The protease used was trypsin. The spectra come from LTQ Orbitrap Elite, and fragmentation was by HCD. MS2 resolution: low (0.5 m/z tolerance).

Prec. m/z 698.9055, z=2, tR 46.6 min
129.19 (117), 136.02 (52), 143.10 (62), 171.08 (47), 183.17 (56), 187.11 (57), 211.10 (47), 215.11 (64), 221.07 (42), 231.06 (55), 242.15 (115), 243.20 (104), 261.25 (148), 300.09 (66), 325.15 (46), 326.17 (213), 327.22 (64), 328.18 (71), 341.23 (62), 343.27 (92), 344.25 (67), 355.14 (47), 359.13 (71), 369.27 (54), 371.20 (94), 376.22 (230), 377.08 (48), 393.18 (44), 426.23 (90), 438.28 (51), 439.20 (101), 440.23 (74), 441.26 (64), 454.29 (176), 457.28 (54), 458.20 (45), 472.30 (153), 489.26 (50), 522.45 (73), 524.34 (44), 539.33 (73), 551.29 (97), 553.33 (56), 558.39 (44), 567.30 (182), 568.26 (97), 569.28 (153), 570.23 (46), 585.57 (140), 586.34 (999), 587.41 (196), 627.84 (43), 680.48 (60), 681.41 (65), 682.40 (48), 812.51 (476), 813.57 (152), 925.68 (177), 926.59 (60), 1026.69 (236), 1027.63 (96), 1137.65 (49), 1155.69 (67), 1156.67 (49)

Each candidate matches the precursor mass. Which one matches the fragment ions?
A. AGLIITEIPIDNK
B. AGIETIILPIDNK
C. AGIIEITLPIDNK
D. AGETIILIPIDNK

The answer is B. Tally of matched b and y ions: 9 for A, 13 for B, 9 for C and 11 for D.

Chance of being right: 0.99
Fragment assignments:
* 586.34 = y5
* 812.51 = y7
* 1026.69 = y9
* 376.22 = y3
* 587.41 = y5+i
* 567.30 = b6-H2O
* 925.68 = y8
* 454.29 = b5-H2O
* 472.30 = b5
* 569.28 = y5-NH3 or y10-H2O(2+)
* 813.57 = y7+i
* 261.25 = y2
* 129.19 = b2 or y1-H2O
* 242.15 = b3
* 1027.63 = y9+i
* 371.20 = b4
* 343.27 = a4
* 359.13 = y3-NH3
* 1155.69 = y10
* 680.48 = b7-H2O
* 926.59 = y8+i
* 489.26 = y4
* 1156.67 = y10+i
* 1137.65 = y10-H2O
* 377.08 = y3+i